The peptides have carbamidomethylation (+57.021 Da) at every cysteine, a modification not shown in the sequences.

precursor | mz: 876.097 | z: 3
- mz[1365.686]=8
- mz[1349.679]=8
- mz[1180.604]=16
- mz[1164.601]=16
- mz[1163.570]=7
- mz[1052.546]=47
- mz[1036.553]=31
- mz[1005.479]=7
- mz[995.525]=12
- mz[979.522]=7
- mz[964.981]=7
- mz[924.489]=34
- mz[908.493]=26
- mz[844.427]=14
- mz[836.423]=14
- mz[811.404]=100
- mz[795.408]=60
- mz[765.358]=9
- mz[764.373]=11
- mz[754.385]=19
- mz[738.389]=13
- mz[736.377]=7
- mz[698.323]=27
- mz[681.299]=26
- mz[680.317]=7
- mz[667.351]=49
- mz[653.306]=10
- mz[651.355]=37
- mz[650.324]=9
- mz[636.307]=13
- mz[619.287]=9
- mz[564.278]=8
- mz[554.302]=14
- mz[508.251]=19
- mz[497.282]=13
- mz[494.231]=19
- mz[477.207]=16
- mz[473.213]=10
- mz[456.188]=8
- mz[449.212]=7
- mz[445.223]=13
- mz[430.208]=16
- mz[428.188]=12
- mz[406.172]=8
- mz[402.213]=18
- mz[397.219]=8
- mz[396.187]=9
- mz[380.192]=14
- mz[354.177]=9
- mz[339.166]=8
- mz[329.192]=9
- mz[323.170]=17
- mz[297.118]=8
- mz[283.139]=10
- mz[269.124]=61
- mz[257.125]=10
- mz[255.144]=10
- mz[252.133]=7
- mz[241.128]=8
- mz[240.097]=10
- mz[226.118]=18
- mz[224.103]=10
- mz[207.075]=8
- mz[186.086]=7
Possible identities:
1. GFPGNPGAPGSPGPAGQQGAIGSP[Oxidation]GPAGPR 0.40
2. other 0.60
Neutral mass: 2625.269 Da
Peak annotations:
  186.09 internal GQ
  226.12 internal PGA
  252.13 internal PGP
  255.14 y2-NH3
  257.13 internal QQ
  269.12 internal PGN
  283.14 internal GAPG
  323.17 internal PGAP
  329.19 y3
  339.17 internal PGSP
  354.18 internal PAGQ
  380.19 internal PGAPG
  396.19 internal PGSPG
  456.19 b5-NH3
  473.21 b5
  494.23 internal PGNPGA
  497.28 y5
  508.25 internal PGPAGQ
  554.30 y6
  650.32 y7-NH3
  667.35 y7
  680.32 b8-H2O
  681.30 b8-NH3
  698.32 b8
  736.38 y8-H2O
  754.39 y8
  811.40 y9
  844.43 y19^2
  924.49 y10
  964.98 y22^2
  995.53 y11
  1052.55 y12
  1163.57 y13-NH3
  1180.60 y13
  1365.69 y15

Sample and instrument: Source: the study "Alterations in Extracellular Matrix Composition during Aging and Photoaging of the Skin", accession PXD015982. Sample species: Homo sapiens. Recorded for this sample: material: skin, hip; extract: insoluble ECM fraction (CNBr digest). Enzymatic digestion was performed using trypsin. Instrument and fragmentation method: LTQ Orbitrap Velos, HCD.